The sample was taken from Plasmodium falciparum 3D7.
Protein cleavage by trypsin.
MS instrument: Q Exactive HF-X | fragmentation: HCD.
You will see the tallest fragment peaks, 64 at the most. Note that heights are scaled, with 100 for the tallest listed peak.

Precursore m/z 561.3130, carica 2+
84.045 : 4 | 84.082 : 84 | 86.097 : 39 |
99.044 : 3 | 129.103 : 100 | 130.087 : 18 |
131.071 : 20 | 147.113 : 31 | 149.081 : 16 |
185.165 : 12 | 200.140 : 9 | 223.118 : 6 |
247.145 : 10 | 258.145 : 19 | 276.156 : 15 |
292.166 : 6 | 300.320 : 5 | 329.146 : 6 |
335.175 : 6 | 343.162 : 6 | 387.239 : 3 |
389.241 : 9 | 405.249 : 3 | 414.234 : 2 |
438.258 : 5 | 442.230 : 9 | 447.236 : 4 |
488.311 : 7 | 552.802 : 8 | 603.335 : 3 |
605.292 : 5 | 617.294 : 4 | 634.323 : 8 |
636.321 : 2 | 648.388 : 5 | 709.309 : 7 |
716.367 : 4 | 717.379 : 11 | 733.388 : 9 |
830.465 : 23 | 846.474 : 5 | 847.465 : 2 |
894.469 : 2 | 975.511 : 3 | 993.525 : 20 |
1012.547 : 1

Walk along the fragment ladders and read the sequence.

With a charge of 2+, the precursor at m/z 561.3130 amounts to 1120.611 Da as a neutral molecule.

Reading the y ions from the C-terminus, with water plus a proton (19.018) as the start:
y1 147.113: +128.095 = K
y2 276.156: +129.043 = E
y3 389.241: +113.085 = L/I
y4 488.311: +99.070 = V
y5 603.335: +115.024 = D
y6 717.379: +114.044 = N
y7 830.465: +113.086 = L/I
y8 993.525: +163.060 = Y
Taking the last y ion from MH+ leaves 128.09 = K

The b-ion series, read from the N-terminus, with a start of 1.007 (one proton):
b2 292.166: +291.159 = a gap, perhaps K + Y
b3 405.249: +113.083 = L/I
b5 634.323: +229.074 = a gap, perhaps D + N
b6 733.388: +99.065 = V
b7 846.474: +113.086 = L/I
b8 975.511: +129.037 = E
Subtracting water and the last b ion from MH+: 128.10 = K

matched_peptide = KYLNDVIEK; calculated_mass = 1120.613 Da. The mass differences alone cannot distinguish L from I.

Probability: 99%
Explained peaks: 84.045: imm. E-H2O, 84.082: imm. K-NH3, 86.097: imm. L/I, 129.103: y1-H2O, 130.087: y1-NH3, 147.113: y1, 258.145: y2-H2O, 276.156: y2, 292.166: b2, 329.146: NDV internal, 343.162: LND internal, 387.239: b3-H2O, 389.241: y3, 405.249: b3, 442.230: LNDV internal, 488.311: y4, 552.802: precursor-NH3²⁺, 603.335: y5, 617.294: b5-NH3, 634.323: b5, 716.367: b6-NH3, 717.379: y6, 733.388: b6, 830.465: y7, 846.474: b7, 975.511: b8, 993.525: y8